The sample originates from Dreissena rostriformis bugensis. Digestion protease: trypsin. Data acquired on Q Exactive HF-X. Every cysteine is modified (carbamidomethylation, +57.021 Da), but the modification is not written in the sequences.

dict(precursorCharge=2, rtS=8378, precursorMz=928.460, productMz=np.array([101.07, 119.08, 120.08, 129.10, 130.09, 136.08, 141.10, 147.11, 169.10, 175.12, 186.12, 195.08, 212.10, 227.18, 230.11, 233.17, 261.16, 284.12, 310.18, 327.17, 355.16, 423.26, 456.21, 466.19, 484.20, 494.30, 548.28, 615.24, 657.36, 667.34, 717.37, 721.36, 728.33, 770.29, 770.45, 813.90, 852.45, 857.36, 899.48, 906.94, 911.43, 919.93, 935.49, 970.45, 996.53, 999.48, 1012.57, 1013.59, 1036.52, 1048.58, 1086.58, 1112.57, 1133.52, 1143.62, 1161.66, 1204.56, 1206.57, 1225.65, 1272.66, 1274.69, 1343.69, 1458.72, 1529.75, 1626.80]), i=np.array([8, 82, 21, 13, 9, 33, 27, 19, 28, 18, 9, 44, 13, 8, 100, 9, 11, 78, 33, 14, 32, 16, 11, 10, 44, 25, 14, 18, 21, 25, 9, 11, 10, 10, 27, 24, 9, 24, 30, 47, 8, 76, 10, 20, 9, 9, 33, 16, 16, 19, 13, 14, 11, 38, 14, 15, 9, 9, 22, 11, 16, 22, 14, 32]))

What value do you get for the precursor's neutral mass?
1854.905 Da, from (m/z − 1.00728) × 2.

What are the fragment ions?
y1 +K	147.11
y2 +Y	310.18
y3 +L	423.26
y4 +A	494.30
y5 +Y	657.36
y6 +I	770.45
y7 +E	899.48
y8 +L	1012.57
y9 +M	1143.62
y10 +E	1272.66
y11 +A	1343.69
y12 +D	1458.72
y13 +A	1529.75
y14 +P	1626.80
y14^2+	813.90
b2 +TQ	230.11
b3 +P	327.17
y1-18	129.10
y1-17	130.09
y12-17^2+	721.36
b2-18	212.10
PAD internal	284.12
PADA internal	355.16
PADAE internal	484.20
PADAEM internal	615.24
Imm-Q	101.07
Imm-Y	136.08

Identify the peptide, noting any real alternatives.
TQPADAEMLEIYALYK
Probability: 0.99
Other possibilities: none in contention

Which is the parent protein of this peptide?
ACB domain-containing protein (DPMN_064346, A0A9D4CDN6, Dreissena polymorpha), residues 17 to 32.

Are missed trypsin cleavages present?
Missed cleavages: none.

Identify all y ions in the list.
y1, y2, y3, y4, y5, y6, y7, y8, y9, y10, y11, y12, y13 and y14.